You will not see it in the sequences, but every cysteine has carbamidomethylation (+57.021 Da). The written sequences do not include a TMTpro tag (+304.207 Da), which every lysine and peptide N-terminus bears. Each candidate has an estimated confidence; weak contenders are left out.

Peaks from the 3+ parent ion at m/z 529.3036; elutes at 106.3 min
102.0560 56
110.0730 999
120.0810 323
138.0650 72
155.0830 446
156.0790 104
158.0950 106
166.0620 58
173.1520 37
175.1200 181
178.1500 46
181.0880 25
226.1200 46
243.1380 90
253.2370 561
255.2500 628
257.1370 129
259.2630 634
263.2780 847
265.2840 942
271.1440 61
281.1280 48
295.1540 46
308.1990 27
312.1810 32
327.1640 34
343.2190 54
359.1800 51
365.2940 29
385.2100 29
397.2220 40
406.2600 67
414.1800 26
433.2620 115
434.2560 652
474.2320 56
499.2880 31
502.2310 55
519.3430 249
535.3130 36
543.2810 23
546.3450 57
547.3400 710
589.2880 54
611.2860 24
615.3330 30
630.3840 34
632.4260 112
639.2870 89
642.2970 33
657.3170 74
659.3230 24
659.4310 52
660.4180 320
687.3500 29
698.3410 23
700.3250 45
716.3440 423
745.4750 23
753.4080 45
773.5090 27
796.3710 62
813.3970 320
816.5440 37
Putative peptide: ELLLPGAEFHR
Certainty: 0.99
Mods: only the fixed ones
Error: -3.7 ppm
Share of listed intensity explained: 50%
Backbone bonds with an ion: 8 of 10
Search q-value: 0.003
Observed mass: 1584.889 Da
Peak identities: 175.1200 = y1; 312.1810 = y2; 659.3230 = y5; 716.3440 = y6; 813.3970 = y7; 434.2560 = b1; 547.3400 = b2; 660.4180 = b3; 773.5090 = b4; 158.0950 = y1-NH3; 295.1540 = y2-NH3; 642.2970 = y5-NH3; 698.3410 = y6-H2O; 796.3710 = y7-NH3; 406.2600 = a1; 519.3430 = a2; 632.4260 = a3; 155.0830 = internal PG; 226.1200 = internal PGA; 502.2310 = internal PGAEF; 639.2870 = internal PGAEFH; 102.0560 = imm(E); 110.0730 = imm(H); 120.0810 = imm(F)

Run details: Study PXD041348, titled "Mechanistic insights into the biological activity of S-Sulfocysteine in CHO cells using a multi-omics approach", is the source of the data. Organism: Cricetulus griseus. Experimental condition: run type: fraction series; strain: CHO-K1 GS; material: cells; extract: tryptic peptides, high pH reversed-phase fraction; fraction: fraction 3. Protein cleavage by trypsin. Tandem mass spectra were obtained on timsTOF Pro.